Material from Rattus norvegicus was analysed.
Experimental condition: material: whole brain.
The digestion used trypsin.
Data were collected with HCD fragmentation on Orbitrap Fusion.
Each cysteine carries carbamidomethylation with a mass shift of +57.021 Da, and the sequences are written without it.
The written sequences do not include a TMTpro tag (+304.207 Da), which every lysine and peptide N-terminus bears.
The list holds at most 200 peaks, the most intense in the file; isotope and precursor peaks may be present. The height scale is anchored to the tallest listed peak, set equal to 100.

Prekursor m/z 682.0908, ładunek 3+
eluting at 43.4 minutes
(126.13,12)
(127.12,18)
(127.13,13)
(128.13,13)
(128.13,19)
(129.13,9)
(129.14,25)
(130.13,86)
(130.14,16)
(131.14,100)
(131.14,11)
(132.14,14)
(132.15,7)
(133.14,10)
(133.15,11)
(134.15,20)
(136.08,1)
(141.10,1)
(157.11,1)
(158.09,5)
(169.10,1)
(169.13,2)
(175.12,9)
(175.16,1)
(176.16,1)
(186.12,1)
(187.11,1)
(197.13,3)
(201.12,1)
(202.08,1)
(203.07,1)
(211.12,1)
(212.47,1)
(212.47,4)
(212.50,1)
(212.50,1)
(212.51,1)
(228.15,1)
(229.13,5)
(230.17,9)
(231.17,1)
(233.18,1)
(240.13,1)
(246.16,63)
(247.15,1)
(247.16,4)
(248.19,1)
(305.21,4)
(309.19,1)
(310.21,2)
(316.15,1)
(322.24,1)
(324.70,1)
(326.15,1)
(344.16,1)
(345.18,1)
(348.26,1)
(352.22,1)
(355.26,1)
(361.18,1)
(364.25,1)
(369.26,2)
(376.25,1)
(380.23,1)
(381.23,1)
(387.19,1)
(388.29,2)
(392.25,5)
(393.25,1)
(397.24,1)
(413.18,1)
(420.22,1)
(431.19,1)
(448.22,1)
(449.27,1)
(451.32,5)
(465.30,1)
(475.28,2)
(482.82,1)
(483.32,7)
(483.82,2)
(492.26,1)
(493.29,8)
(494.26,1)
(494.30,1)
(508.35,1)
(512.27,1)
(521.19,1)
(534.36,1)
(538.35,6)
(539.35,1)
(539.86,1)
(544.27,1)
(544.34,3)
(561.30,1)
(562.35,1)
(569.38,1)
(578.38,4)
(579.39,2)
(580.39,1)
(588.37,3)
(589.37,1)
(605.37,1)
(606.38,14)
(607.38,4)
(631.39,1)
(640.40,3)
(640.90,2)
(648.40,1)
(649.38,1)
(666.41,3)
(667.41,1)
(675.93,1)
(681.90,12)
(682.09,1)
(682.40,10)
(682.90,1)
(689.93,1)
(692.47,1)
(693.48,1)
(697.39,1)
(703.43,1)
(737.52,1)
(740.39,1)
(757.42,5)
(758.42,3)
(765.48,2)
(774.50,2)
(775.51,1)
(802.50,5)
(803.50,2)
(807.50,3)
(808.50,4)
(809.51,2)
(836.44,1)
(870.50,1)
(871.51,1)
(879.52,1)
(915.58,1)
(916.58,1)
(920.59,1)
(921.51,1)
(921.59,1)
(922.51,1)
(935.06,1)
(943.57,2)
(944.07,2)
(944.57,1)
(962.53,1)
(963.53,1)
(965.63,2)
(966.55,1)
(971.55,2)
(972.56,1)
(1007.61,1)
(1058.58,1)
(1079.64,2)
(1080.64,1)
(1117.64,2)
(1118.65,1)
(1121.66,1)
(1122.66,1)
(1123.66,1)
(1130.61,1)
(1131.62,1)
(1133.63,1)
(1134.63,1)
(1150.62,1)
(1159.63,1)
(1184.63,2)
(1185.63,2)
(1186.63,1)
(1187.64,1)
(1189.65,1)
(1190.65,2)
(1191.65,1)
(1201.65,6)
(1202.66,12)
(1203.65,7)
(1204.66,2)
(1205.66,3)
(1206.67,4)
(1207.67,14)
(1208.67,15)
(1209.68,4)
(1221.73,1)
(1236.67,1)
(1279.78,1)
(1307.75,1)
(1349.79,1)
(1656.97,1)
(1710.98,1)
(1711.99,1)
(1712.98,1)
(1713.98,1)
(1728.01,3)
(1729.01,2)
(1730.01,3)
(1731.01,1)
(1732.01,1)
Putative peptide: KLDLSNVQSK (high)
Monoisotopic mass: 2043.2510 Da
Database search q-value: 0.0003
Organism: Rattus norvegicus
Observed mass: 2043.251 Da
Residues whose order the peaks leave open: L2-D3
Peaks accounted for:
reporter ion 126.13
reporter ion 127.12
reporter ion 127.13
reporter ion 128.13
reporter ion 128.13
reporter ion 129.13
reporter ion 129.14
reporter ion 130.13
reporter ion 130.14
reporter ion 131.14
reporter ion 131.14
reporter ion 132.14
reporter ion 132.15
reporter ion 133.14
reporter ion 133.15
reporter ion 134.15
whole tag 305.21
y3-H2O++ 324.70
b1++ 369.26
y1 451.32
b3++ 483.32
b3++ 13C 483.82
y2 538.35
y2 13C 539.35
b4++ 539.86
b6-H2O++ 631.39
b6++ 640.40
b6++ 13C 640.90
y3-H2O 648.40
y3-NH3 649.38
y3 666.41
y3 13C 667.41
precursor+++ 682.09
b7++ 689.93
b1 737.52
y4 765.48
y5 879.52
b3 965.63
y6 966.55
y7 1079.64
y7 13C 1080.64
b6 1279.78
y9 1307.75